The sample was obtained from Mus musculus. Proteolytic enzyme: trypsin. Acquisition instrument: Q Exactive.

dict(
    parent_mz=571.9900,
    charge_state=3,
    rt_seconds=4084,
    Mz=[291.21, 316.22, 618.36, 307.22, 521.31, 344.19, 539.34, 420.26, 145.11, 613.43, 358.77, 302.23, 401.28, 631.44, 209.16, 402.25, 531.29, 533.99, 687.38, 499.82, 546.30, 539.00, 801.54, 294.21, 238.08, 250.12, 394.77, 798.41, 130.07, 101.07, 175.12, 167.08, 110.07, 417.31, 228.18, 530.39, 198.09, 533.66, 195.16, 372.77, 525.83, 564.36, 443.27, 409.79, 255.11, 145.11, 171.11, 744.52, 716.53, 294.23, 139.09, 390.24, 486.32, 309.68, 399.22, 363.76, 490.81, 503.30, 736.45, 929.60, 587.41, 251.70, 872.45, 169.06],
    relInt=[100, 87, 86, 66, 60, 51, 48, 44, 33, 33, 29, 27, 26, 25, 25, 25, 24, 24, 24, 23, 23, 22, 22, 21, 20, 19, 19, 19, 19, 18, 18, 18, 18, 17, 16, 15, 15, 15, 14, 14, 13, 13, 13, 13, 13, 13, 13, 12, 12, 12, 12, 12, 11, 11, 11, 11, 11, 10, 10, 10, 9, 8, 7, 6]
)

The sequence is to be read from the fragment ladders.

The neutral mass is 1712.948 Da for the 3+ precursor at m/z 571.9900.

Series: y; read from: C-terminus; start: water plus a proton (19.018):
y1 291.21: +272.19 = K(+144.10)
y2 420.26: +129.05 = E
y3 521.31: +101.05 = T
y4 618.36: +97.05 = P
Final y -> MH+: 1095.60 = an unread stretch

The b-ion series, read from the N-terminus, with a start of 1.007 (one proton):
b1 417.31: +416.30 = K(+144.10) with the terminal +144.10
b2 530.39: +113.08 = L/I
b3 631.44: +101.05 = T
b4 744.52: +113.08 = L/I
b5 801.54: +57.02 = G
b6 929.60: +128.06 = Q

b 929.60 plus y 618.36 differs from the neutral mass plus two protons by 167.00 = S(+79.97)

The peptide [iTRAQ4plex]-K[iTRAQ4plex]ITIGQS[Phospho]PTEK[iTRAQ4plex] is the match, with a theoretical mass of 1712.944 Da. The mass differences alone cannot distinguish L from I.

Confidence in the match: confident, 99%
Fragment matches: 101.07: imm. Q; 145.11: tag ion; 171.11: int IG; 209.16: b1++; 291.21: y1; 307.22: b3-H2O++; 309.68: y4++; 316.22: b3++; 344.19: y5-H3PO4++; 363.76: b4-H2O++; 372.77: b4++; 401.28: b5++; 402.25: y2-H2O; 417.31: b1; 420.26: y2; 499.82: b7-H3PO4++; 503.30: y3-H2O; 521.31: y3; 530.39: b2; 539.34: parent-H3PO4+++; 613.43: b3-H2O; 618.36: y4; 631.44: b3; 687.38: y5-H3PO4; 716.53: a4; 744.52: b4; 801.54: b5; 872.45: y7-H3PO4; 929.60: b6